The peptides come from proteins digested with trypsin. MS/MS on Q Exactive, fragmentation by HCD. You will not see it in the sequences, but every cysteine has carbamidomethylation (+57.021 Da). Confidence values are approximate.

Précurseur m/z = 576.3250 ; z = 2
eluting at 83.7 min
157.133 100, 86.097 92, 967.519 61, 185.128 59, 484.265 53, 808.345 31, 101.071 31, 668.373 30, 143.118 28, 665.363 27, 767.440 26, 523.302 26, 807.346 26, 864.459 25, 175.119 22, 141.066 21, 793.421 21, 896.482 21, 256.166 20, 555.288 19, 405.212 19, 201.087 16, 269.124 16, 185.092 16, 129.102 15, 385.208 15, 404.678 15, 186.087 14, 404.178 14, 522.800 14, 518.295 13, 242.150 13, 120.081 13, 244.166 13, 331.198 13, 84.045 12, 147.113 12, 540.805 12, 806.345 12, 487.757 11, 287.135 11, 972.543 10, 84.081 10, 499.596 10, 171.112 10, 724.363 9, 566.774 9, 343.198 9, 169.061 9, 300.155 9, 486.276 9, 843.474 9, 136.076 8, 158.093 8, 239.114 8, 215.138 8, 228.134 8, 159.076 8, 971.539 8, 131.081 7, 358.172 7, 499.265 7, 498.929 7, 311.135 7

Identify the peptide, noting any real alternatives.
AIAEVLSHSPK
Confidence: very high, 99%

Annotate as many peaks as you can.
84.045 → immonium E-H2O
84.081 → immonium K-NH3
86.097 → immonium L/I
129.102 → y1-H2O+
147.113 → y1+
157.133 → a2+
185.092 → internal SP
185.128 → b2+
201.087 → internal AE
244.166 → y2+
256.166 → b3+
300.155 → internal AEV
331.198 → y3+
385.208 → b4+
484.265 → y9++
540.805 → y10++
555.288 → y5+
668.373 → y6+
767.440 → y7+
896.482 → y8+
967.519 → y9+

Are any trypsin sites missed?
No missed cleavages.

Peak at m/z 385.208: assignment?
The peak at m/z 385.208 is assigned to b4+, which represents the first 4 residues (AIAE), charge 1+.

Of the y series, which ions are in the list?
y1, y2, y3, y5, y6, y7, y8, y9 and y10.

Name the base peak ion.
It is a2+ at m/z 157.133: the first 2 residues (AI), charge 1+, minus CO.